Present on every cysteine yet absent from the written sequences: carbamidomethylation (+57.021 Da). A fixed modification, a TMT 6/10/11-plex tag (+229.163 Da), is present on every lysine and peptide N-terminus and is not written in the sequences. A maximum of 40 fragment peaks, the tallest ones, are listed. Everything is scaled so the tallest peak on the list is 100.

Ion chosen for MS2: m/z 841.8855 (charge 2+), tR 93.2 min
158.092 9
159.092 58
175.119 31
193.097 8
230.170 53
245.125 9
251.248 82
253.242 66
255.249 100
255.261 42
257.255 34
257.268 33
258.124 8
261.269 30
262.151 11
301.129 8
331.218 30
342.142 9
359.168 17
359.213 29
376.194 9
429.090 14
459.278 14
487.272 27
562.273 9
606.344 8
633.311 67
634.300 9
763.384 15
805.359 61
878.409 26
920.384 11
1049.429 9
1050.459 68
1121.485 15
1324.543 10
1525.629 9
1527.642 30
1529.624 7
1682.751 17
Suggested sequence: EQFEDGDAWNSR (confidence 99%)
Modifications: only the fixed ones
Molecular formula: C69[13C]4H104N19[15N]O26
Monoisotopic mass: 1681.7535 Da
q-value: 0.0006
From protein: Calreticulin (A0A3Q2DK11)
Species: Cyprinodon variegatus
Measured neutral mass: 1681.756 Da
Peak annotations: 158.092: y1-NH3+, 159.092: imm(W), 175.119: y1+, 230.170: whole tag, 245.125: y2-NH3+, 258.124: internal AW, 262.151: y2+, 301.129: internal WN, 331.218: a1+, 359.168: y3-NH3+, 359.213: b1+, 376.194: y3+, 459.278: a2+, 487.272: b2+, 562.273: y4+, 606.344: a3+, 633.311: y5+, 763.384: b4+, 805.359: y7+, 878.409: b5+, 920.384: y8+, 1049.429: y9+, 1050.459: b7+, 1121.485: b8+, 1682.751: precursor+

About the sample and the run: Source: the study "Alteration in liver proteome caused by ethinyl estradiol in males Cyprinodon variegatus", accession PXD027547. Source organism: Cyprinodon variegatus. The sample: run type: fraction series; material: liver; sex: male; TMT mix: 5 ethinyl estradiol 100 ng/L pools and 5 solvent control (DMSO) pools; time: 7 days exposure. Cleaved with trypsin. These spectra were measured on LTQ Orbitrap Elite.